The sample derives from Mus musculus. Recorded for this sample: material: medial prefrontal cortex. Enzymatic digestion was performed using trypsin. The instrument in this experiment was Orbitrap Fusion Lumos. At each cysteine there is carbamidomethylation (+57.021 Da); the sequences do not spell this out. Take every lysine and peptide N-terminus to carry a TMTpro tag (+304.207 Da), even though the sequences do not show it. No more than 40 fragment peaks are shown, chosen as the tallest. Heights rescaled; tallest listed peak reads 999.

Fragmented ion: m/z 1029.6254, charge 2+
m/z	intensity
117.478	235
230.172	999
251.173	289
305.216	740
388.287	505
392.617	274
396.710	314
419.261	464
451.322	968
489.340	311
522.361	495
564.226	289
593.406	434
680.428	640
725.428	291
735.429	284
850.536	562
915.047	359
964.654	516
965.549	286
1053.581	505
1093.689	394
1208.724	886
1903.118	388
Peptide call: NLKEDGISAAK
Probability: 99%
Other candidates: none close
Elemental formula: C72[13C]21H159N17[15N]6O27; Monoisotopic mass: 2057.2302 Da; Mass error: +2.9 ppm; Explained intensity: 56%; Bonds covered: 8 of 10; Residues the ladder does not order: L2-K3, G6-I7
Assigned peaks:
305.216	intact tag
419.261	b_1
451.322	y_1
522.361	y_2
593.406	y_3
680.428	y_4
850.536	y_6
964.654	b_3
965.549	y_7
1093.689	b_4
1208.724	b_5